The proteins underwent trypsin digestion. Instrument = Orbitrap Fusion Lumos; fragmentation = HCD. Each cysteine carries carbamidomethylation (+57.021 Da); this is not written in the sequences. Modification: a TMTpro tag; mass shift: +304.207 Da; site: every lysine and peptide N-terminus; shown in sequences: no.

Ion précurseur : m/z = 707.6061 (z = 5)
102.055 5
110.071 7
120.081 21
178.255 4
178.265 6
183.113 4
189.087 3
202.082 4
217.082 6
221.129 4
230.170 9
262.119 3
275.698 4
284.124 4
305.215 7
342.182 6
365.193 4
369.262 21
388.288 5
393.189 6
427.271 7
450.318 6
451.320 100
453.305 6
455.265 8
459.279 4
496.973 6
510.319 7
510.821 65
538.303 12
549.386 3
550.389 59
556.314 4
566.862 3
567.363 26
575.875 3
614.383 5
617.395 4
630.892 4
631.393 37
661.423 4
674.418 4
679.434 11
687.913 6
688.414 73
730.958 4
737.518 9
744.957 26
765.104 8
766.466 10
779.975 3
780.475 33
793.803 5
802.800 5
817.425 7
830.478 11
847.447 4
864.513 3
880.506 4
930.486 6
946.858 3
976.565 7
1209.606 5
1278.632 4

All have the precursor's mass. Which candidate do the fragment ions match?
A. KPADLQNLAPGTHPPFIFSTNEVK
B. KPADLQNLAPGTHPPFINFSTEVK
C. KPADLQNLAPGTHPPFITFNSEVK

C, sequence KPADLQNLAPGTHPPFITFNSEVK.

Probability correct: 99%
Peaks accounted for: immonium E = 102.06, immonium H = 110.07, immonium F = 120.08, int SE-CO = 189.09, int NS = 202.08, int SE = 217.08, int FN = 262.12, y2 2+ = 275.70, int PAD = 284.12, intact tag = 305.22, int PPF = 342.18, b1 2+ = 369.26, int PGTH = 393.19, y1 = 451.32, b3 2+ = 453.31, int PPFI = 455.27, b4 2+ = 510.82, y2 = 550.39, int PPFIT = 556.31, b5 2+ = 567.36, b6 2+ = 631.39, y3-H2O = 661.42, y3 = 679.43, b7 2+ = 688.41, b1 = 737.52, b8 2+ = 744.96, b16 3+ = 765.10, y4 = 766.47, b9 2+ = 780.48, b17 3+ = 802.80, y5 = 880.51, b13 2+ = 976.57